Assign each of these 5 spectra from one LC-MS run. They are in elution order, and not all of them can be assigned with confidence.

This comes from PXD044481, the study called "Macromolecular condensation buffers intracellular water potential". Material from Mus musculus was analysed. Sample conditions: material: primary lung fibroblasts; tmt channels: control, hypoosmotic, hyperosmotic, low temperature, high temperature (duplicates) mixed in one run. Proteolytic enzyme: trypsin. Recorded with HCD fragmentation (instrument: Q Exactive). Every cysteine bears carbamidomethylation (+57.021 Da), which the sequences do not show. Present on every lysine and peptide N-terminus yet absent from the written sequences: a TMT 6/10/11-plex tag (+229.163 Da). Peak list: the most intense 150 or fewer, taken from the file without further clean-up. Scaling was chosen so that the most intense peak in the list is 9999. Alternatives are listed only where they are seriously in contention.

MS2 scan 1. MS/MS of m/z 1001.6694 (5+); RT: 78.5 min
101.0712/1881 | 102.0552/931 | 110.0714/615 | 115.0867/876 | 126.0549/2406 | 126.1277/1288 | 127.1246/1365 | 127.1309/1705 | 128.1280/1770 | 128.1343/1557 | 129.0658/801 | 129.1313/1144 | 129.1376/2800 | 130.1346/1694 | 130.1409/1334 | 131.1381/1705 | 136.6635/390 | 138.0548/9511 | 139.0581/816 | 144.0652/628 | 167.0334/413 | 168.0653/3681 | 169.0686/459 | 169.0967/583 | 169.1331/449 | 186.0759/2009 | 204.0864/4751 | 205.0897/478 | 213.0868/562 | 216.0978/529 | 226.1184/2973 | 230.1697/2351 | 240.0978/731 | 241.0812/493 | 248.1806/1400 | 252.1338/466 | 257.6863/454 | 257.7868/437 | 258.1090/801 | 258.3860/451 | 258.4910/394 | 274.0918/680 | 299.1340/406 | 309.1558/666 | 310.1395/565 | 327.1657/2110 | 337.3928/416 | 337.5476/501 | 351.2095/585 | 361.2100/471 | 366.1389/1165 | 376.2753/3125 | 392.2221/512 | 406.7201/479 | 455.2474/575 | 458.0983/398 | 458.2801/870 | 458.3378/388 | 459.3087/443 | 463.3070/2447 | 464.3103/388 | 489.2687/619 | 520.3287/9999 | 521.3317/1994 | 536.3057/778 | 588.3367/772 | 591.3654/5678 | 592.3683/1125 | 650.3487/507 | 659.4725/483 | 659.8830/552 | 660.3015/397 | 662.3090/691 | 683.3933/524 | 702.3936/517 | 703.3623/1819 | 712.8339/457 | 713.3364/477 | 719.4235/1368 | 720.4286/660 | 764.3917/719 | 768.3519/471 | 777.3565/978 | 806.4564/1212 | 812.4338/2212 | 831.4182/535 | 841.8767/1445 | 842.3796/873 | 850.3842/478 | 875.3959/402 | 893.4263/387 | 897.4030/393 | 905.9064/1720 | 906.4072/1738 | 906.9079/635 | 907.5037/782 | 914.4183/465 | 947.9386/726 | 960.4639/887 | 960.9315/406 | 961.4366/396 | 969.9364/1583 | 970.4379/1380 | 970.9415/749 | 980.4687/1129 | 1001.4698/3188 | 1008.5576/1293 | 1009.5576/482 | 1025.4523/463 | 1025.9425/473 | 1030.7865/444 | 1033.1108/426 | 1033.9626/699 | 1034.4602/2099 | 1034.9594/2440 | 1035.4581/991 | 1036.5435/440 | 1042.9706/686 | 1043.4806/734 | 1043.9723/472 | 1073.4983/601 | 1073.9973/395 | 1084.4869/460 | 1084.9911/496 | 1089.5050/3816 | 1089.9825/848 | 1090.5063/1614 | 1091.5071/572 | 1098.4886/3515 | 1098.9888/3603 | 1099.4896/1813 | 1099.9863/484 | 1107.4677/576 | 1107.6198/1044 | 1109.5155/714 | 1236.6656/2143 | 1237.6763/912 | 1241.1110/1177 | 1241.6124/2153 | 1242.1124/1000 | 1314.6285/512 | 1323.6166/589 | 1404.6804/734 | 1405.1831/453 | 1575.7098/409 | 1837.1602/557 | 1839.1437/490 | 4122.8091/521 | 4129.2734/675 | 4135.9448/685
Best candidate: MQVDQEEPHTEEQQQ(+0.98)QPQTPAENKAESEEMETSQAGSK selected as M+2
Confidence: tentative
Other possibilities: MQVDQEEPHTEEQQQQ(+0.98)PQTPAENKAESEEMETSQAGSK selected as M+2, speculative; MQVDQEEPHTEEQQQQPQTPAEN(+0.98)KAESEEMETSQAGSK selected as M+2, speculative
Source protein: Heat shock 70 kDa protein 4 (Hspa4, Q61316); Measured neutral mass: 5003.311 Da (M+2 peak)
Peak labels (top candidate):
101.0712 imm(Q)
102.0552 imm(E)
110.0714 imm(H)
126.1277 reporter
127.1246 reporter
127.1309 reporter
128.1280 reporter
128.1343 reporter
129.0658 int. AG
129.1313 reporter
129.1376 reporter
130.1346 reporter
130.1409 reporter
131.1381 reporter
169.0967 int. PA
216.0978 int. SQ
226.1184 int. QP
230.1697 whole tag
240.0978 int. QE-H2O
258.1090 int. QE
309.1558 int. PQT-H2O
327.1657 int. PQT
351.2095 y5-H2O^2+
361.2100 b1
376.2753 y1
463.3070 y2
464.3103 y2 isotope
489.2687 b2
520.3287 y3
521.3317 y3 isotope
588.3367 b3
591.3654 y4
592.3683 y4 isotope
662.3090 b9^2+
702.3936 y5-NH3
703.3623 b4
712.8339 b10^2+
713.3364 y11^2+
719.4235 y5
720.4286 y5 isotope
768.3519 b11-H2O^2+
777.3565 b11^2+
806.4564 y6
831.4182 b5
841.8767 b12^2+
842.3796 b12^2+ isotope
905.9064 b13^2+
906.4072 b13^2+ isotope
906.9079 b13^2+ 2nd isotope
907.5037 y7
960.4639 b6
960.9315 b14-H2O^2+
961.4366 b14-H2O^2+ isotope
969.9364 b14^2+
970.4379 b14^2+ isotope
970.9415 b14^2+ 2nd isotope
1025.4523 b15-H2O^2+
1034.4602 b15^2+
1034.9594 b15^2+ isotope
1035.4581 b15^2+ 2nd isotope
1036.5435 y8
1089.5050 b7
1089.9825 b16-NH3^2+
1090.5063 b7 isotope
1091.5071 b7 2nd isotope
1098.4886 b16^2+
1098.9888 b16^2+ isotope
1099.4896 b16^2+ 2nd isotope
1099.9863 b16^2+ 3rd isotope
1241.1110 y19^2+
1241.6124 y19^2+ isotope
1242.1124 y19^2+ 2nd isotope
1323.6166 b9

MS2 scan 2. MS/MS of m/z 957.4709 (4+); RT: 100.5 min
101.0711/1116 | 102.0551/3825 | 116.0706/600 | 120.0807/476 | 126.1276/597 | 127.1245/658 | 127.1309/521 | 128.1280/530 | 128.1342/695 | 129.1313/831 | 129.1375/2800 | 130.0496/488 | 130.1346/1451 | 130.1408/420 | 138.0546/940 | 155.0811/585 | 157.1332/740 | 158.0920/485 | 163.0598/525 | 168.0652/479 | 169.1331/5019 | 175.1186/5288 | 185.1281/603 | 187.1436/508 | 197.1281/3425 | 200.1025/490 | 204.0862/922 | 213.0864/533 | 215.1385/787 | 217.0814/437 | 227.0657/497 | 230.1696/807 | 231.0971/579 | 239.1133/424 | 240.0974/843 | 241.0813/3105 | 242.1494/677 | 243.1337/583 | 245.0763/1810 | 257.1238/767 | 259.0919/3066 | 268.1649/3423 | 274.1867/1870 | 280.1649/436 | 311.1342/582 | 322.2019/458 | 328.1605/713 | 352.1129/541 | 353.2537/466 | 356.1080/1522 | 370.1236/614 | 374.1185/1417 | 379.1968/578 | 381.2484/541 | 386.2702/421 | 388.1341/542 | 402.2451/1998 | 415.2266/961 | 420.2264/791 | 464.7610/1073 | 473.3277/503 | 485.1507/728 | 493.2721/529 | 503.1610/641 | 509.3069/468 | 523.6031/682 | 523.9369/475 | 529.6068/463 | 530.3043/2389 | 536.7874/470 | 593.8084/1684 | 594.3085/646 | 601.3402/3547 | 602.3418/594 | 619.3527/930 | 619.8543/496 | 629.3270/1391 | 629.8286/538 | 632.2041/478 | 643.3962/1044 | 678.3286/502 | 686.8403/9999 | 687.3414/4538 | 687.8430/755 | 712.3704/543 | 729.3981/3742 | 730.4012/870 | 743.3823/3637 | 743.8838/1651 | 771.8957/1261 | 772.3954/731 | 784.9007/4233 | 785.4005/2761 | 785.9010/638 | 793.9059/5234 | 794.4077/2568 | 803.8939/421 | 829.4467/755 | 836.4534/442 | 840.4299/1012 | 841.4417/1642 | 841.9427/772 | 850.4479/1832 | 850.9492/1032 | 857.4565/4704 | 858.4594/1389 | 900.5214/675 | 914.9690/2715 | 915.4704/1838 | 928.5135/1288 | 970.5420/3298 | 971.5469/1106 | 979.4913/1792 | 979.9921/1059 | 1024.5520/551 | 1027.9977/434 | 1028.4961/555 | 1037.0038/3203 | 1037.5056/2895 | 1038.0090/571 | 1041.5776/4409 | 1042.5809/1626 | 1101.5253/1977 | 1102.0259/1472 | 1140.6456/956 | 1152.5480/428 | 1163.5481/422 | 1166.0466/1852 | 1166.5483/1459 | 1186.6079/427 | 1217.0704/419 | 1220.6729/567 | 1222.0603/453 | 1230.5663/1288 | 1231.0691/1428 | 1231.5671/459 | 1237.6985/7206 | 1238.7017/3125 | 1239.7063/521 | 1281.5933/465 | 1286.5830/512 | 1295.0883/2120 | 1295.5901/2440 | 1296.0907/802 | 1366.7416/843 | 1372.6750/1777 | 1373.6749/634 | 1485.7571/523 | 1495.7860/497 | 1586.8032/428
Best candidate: RGNNSAVGSNADLTIEEDEEEEPVALQQAQQVR selected as M+1
Confidence: firm
Calculated mass: 3824.8616 Da; Explained intensity: 90%; Source protein: Caveolae-associated protein 2 (Cavin2, Q63918); Measured neutral mass: 3825.854 Da (M+1 peak); Stretches of unproven order: G2-A6
Peak labels:
101.0711 imm(Q)
102.0551 imm(E)
126.1276 reporter
127.1245 reporter
127.1309 reporter
128.1280 reporter
128.1342 reporter
129.1313 reporter
129.1375 reporter
130.1346 reporter
130.1408 reporter
157.1332 int. AL-CO
158.0920 y1-NH3
169.1331 int. PV-CO
175.1186 y1
185.1281 int. AL
187.1436 int. LT-CO
197.1281 int. PV
200.1025 int. QA
215.1385 int. LT
217.0814 int. ED-CO
227.0657 int. ED-H2O
230.1696 whole tag
231.0971 int. EE-CO
241.0813 int. EE-H2O
242.1494 int. LQ
243.1337 int. IE
245.0763 int. ED
257.1238 int. QQ
259.0919 int. EE
268.1649 int. PVA
274.1867 y2
328.1605 int. QQA
356.1080 int. EED-H2O
370.1236 int. EEE-H2O
374.1185 int. EED
381.2484 int. PVAL
386.2702 b1
388.1341 int. EEE
402.2451 y3
415.2266 b6^2+
464.7610 b7^2+
493.2721 b8^2+
503.1610 int. EEDE
509.3069 int. PVALQ
530.3043 y4
536.7874 b9^2+
593.8084 b10^2+
594.3085 b10^2+ isotope
601.3402 y5
602.3418 y5 isotope
619.3527 y11^2+
619.8543 y11^2+ isotope
629.3270 b11^2+
629.8286 b11^2+ isotope
678.3286 b12-NH3^2+
686.8403 b12^2+
687.3414 b12^2+ isotope
687.8430 b12^2+ 2nd isotope
712.3704 y6-NH3
729.3981 y6
730.4012 y6 isotope
743.3823 b13^2+
743.8838 b13^2+ isotope
784.9007 b14-H2O^2+
785.4005 b14-H2O^2+ isotope
785.9010 b14-H2O^2+ 2nd isotope
793.9059 b14^2+
794.4077 b14^2+ isotope
829.4467 b6
840.4299 y7-NH3
841.4417 b15-H2O^2+
841.9427 b15-H2O^2+ isotope
850.4479 b15^2+
850.9492 b15^2+ isotope
857.4565 y7
858.4594 y7 isotope
900.5214 a7
914.9690 b16^2+
915.4704 b16^2+ isotope
928.5135 b7
970.5420 y8
971.5469 y8 isotope
979.4913 b17^2+
979.9921 b17^2+ isotope
1024.5520 y9-NH3
1027.9977 b18-H2O^2+
1028.4961 b18-H2O^2+ isotope
1037.0038 b18^2+
1037.5056 b18^2+ isotope
1038.0090 b18^2+ 2nd isotope
1041.5776 y9
1042.5809 y9 isotope
1101.5253 b19^2+
1102.0259 b19^2+ isotope
1140.6456 y10
1166.0466 b20^2+
1166.5483 b20^2+ isotope
1186.6079 b10
1220.6729 y11-NH3
1222.0603 b21-NH3^2+
1230.5663 b21^2+
1231.0691 b21^2+ isotope
1231.5671 b21^2+ 2nd isotope
1237.6985 y11
1238.7017 y11 isotope
1239.7063 y11 2nd isotope
1295.0883 b22^2+
1295.5901 b22^2+ isotope
1296.0907 b22^2+ 2nd isotope
1366.7416 y12
1372.6750 b12
1373.6749 b12 isotope
1485.7571 b13
1495.7860 y13
1586.8032 b14

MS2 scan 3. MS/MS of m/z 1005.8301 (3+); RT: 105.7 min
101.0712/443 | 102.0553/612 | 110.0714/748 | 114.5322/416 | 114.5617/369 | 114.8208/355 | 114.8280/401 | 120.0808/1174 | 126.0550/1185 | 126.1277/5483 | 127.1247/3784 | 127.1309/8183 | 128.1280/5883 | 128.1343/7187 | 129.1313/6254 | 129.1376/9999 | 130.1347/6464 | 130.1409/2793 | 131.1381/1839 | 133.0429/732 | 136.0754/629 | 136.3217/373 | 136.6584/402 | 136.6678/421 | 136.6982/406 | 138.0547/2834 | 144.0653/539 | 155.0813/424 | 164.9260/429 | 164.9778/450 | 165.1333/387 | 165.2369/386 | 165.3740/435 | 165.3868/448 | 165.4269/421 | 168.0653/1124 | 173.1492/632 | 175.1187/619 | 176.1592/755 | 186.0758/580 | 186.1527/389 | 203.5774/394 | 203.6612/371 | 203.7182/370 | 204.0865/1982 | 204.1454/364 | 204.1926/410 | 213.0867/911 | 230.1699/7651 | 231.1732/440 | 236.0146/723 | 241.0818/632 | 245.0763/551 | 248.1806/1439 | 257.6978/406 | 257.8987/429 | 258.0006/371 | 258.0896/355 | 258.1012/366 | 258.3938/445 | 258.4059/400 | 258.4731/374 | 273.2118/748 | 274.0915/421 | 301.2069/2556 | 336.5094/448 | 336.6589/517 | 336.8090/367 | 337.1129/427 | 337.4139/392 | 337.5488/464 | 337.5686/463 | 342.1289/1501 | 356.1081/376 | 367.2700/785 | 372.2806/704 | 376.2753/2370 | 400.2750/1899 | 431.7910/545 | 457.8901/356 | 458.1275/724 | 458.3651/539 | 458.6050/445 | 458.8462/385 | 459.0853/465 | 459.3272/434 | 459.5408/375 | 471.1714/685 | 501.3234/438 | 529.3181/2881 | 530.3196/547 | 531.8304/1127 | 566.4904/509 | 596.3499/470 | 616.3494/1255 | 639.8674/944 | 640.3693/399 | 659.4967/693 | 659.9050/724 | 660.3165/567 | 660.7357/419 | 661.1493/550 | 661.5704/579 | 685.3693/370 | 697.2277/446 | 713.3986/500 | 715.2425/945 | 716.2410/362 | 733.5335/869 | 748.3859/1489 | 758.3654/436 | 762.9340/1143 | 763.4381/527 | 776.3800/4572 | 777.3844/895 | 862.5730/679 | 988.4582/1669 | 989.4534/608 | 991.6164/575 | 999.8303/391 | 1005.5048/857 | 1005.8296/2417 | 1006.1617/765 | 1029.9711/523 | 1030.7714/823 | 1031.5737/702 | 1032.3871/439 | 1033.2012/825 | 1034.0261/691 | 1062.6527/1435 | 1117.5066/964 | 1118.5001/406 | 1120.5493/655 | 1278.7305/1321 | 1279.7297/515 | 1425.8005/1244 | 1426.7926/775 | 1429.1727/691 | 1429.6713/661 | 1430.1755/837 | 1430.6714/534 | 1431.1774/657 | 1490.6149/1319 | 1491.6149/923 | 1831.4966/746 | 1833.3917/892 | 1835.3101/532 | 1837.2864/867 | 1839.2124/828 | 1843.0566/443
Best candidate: AVESCPDEEEDVFSEAEEKK selected as M+1
Confidence: firm
Calculated mass: 3013.4683 Da; Explained intensity: 66%; Source protein: Rho guanine nucleotide exchange factor 18 (Arhgef18, Q6P9R4); Measured neutral mass: 3014.468 Da (M+1 peak); Stretches of unproven order: P6-D7, E9-D11
Peak labels:
102.0553 imm(E)
120.0808 imm(F)
126.1277 reporter
127.1247 reporter
127.1309 reporter
128.1280 reporter
128.1343 reporter
129.1313 reporter
129.1376 reporter
130.1347 reporter
130.1409 reporter
131.1381 reporter
133.0429 imm(C(cam))
230.1699 whole tag
231.1732 whole tag isotope
273.2118 a1
301.2069 b1
342.1289 int. PDE
367.2700 y2^2+
372.2806 a2
376.2753 y1
400.2750 b2
431.7910 y3^2+
471.1714 int. PDEE
501.3234 a3
529.3181 b3
530.3196 b3 isotope
531.8304 y5^2+
596.3499 y6^2+
616.3494 b4
639.8674 y7^2+
640.3693 y7^2+ isotope
713.3986 y8^2+
715.2425 int. PDEEED
716.2410 int. PDEEED isotope
733.5335 y2
748.3859 a5
758.3654 b5-H2O
762.9340 y9^2+
763.4381 y9^2+ isotope
776.3800 b5
777.3844 b5 isotope
862.5730 y3
988.4582 b7
989.4534 b7 isotope
991.6164 y4
1062.6527 y5
1117.5066 b8
1118.5001 b8 isotope
1278.7305 y7
1279.7297 y7 isotope
1425.8005 y8
1426.7926 y8 isotope
1490.6149 b11
1491.6149 b11 isotope

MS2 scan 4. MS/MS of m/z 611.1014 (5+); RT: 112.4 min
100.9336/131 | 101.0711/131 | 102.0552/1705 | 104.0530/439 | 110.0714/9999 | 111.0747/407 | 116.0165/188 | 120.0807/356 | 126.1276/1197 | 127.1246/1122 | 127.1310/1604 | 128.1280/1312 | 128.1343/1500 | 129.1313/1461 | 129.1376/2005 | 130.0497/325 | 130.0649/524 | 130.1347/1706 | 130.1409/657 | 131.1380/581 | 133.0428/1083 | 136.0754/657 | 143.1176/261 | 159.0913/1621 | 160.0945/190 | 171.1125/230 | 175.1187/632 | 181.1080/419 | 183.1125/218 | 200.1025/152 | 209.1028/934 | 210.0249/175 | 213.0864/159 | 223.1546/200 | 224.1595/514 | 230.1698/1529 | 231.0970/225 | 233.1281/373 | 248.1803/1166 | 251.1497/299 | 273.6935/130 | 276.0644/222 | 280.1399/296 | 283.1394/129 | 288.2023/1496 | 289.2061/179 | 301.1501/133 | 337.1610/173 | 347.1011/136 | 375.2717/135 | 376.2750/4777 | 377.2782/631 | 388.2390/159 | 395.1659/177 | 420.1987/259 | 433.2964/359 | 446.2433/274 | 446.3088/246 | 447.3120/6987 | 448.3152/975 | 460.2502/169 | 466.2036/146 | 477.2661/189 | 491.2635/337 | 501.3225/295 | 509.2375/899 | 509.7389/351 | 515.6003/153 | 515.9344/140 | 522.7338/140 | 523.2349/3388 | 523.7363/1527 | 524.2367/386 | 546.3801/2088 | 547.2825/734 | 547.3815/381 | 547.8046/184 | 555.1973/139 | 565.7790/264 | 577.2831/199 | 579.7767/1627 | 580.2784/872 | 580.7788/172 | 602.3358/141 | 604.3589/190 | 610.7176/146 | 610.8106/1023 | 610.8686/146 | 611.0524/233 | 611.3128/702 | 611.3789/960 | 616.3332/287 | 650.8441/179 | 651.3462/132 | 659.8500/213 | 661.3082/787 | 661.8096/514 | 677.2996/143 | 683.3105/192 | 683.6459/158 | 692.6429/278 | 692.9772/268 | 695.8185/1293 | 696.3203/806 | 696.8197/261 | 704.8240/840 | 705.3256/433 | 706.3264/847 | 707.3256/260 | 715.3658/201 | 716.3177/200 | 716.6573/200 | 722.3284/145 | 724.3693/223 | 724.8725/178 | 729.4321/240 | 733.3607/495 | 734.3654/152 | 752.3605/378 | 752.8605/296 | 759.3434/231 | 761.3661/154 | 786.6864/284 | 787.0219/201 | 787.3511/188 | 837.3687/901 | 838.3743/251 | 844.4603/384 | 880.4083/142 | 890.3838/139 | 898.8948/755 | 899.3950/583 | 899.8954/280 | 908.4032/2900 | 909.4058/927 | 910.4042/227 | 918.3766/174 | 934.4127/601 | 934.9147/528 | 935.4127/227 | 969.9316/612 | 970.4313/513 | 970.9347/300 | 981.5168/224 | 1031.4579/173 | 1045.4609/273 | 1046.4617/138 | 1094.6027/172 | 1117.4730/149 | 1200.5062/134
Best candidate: SEMEMAHLYSLCDAAHAQTEVAK selected as M+1
Confidence: firm
Calculated mass: 3049.4713 Da; Explained intensity: 78%; Measured neutral mass: 3050.471 Da (M+1 peak); Stretches of unproven order: S1-E2, C12-D13, Q18-E20
Peak labels:
101.0711 imm(Q)
102.0552 imm(E)
104.0530 imm(M)
110.0714 imm(H)
111.0747 imm(H) isotope
126.1276 reporter
127.1246 reporter
127.1310 reporter
128.1280 reporter
128.1343 reporter
129.1313 reporter
129.1376 reporter
130.1347 reporter
130.1409 reporter
131.1380 reporter
133.0428 imm(C(cam))
136.0754 imm(Y)
143.1176 int. VA-CO
171.1125 int. VA
181.1080 int. AH-CO
200.1025 int. AQ
209.1028 int. AH
213.0864 int. TE-H2O
223.1546 int. HL-CO
224.1595 y2^2+
230.1698 whole tag
231.0970 int. TE
251.1497 int. HL
273.6935 y3^2+
276.0644 int. CD
280.1399 int. AAH
283.1394 int. AQT-H2O
301.1501 int. AQT
337.1610 int. HAQ
347.1011 int. CDA
376.2750 y1
377.2782 y1 isotope
395.1659 int. DAAH
446.2433 b2
447.3120 y2
448.3152 y2 isotope
477.2661 int. LYSL
523.2349 b7^2+
523.7363 b7^2+ isotope
524.2367 b7^2+ 2nd isotope
546.3801 y3
547.3815 y3 isotope
547.8046 y8-H2O^2+
577.2831 b3
579.7767 b8^2+
580.2784 b8^2+ isotope
580.7788 b8^2+ 2nd isotope
661.3082 b9^2+
661.8096 b9^2+ isotope
692.6429 b16^3+
692.9772 b16^3+ isotope
695.8185 b10-H2O^2+
696.3203 b10-H2O^2+ isotope
696.8197 b10-H2O^2+ 2nd isotope
704.8240 b10^2+
705.3256 b10^2+ isotope
706.3264 b4
707.3256 b4 isotope
716.3177 b17^3+
716.6573 b17^3+ isotope
752.3605 b11-H2O^2+
752.8605 b11-H2O^2+ isotope
761.3661 b11^2+
837.3687 b5
838.3743 b5 isotope
880.4083 a6
898.8948 b13^2+
899.3950 b13^2+ isotope
899.8954 b13^2+ 2nd isotope
908.4032 b6
909.4058 b6 isotope
910.4042 b6 2nd isotope
934.4127 b14^2+
934.9147 b14^2+ isotope
935.4127 b14^2+ 2nd isotope
969.9316 b15^2+
970.4313 b15^2+ isotope
970.9347 b15^2+ 2nd isotope
1045.4609 b7
1046.4617 b7 isotope

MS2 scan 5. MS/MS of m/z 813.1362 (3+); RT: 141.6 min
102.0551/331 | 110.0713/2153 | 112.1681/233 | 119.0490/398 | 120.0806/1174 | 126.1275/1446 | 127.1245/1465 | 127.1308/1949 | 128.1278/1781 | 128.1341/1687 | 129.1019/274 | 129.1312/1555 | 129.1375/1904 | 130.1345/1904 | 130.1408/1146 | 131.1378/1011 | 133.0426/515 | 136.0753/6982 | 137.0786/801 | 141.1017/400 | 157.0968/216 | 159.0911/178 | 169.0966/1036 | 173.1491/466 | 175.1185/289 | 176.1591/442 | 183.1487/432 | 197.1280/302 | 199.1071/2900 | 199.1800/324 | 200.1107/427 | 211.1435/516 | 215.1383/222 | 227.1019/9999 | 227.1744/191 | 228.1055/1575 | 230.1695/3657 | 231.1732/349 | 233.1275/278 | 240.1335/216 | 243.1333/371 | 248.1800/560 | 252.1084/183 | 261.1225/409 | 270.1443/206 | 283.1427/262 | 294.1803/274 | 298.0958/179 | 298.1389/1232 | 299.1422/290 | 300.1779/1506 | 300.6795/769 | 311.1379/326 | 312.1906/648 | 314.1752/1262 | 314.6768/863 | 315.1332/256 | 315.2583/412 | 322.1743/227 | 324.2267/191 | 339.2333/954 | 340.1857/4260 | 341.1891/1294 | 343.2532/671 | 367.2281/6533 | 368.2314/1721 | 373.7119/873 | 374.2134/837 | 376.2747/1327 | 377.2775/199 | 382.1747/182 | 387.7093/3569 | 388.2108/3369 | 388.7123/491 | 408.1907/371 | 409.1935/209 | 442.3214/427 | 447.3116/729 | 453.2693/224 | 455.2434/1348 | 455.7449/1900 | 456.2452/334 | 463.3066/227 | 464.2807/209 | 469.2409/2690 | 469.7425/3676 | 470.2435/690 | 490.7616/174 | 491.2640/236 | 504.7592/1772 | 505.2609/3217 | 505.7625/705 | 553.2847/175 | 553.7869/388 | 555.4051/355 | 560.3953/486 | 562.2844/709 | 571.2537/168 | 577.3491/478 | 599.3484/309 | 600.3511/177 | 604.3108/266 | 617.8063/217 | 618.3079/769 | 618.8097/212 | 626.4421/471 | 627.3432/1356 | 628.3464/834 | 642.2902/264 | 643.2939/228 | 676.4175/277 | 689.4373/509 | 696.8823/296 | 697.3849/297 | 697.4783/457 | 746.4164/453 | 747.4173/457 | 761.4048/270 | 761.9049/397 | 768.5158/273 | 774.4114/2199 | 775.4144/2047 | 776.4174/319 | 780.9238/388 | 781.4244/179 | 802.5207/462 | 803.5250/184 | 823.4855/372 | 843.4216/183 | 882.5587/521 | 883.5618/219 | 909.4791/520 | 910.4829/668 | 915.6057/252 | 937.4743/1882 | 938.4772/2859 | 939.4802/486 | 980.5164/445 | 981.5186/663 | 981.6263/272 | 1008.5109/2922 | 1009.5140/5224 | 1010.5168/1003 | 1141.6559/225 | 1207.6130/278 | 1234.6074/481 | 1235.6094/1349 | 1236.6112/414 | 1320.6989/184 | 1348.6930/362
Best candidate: IVLAAAGGVCHNELLELAK selected as M+1
Confidence: good
Calculated mass: 2435.3976 Da; Explained intensity: 22%; Source protein: Mitochondrial-processing peptidase subunit beta (Pmpcb, Q9CXT8); Measured neutral mass: 2436.387 Da (M+1 peak); Stretches of unproven order: H11-N12
Peak labels:
102.0551 imm(E)
110.0713 imm(H)
126.1275 reporter
127.1245 reporter
127.1308 reporter
128.1278 reporter
128.1341 reporter
129.1312 reporter
129.1375 reporter
130.1345 reporter
130.1408 reporter
131.1378 reporter
133.0426 imm(C(cam))
230.1695 whole tag
231.1732 whole tag isotope
315.2583 a1
343.2532 b1
376.2747 y1
377.2775 y1 isotope
442.3214 b2
447.3116 y2
555.4051 b3
560.3953 y3
626.4421 b4
689.4373 y4
696.8823 b12^2+
697.3849 b12^2+ isotope
697.4783 b5
761.4048 b13^2+
761.9049 b13^2+ isotope
768.5158 b6
802.5207 y5
803.5250 y5 isotope
882.5587 b8
883.5618 b8 isotope
915.6057 y6
981.6263 b9
1141.6559 b10